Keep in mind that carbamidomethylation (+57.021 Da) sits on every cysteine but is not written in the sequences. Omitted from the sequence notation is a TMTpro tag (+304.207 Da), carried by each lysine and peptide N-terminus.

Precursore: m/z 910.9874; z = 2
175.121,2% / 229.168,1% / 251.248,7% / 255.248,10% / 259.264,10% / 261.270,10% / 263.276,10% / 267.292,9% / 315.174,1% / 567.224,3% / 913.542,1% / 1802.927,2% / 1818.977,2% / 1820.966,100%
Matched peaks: 175.12 (y1), 1820.97 (prec)
Candidates:
1. DNSAATALELVAGER, uncertain

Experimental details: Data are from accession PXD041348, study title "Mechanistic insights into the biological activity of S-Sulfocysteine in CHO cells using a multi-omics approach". Sample species: Cricetulus griseus. Sample conditions: run type: fraction series; strain: CHO-K1 GS; material: cells; extract: tryptic peptides, high pH reversed-phase fraction; fraction: fraction 2. Peptides were produced with trypsin as the protease. The spectra were recorded on timsTOF Pro.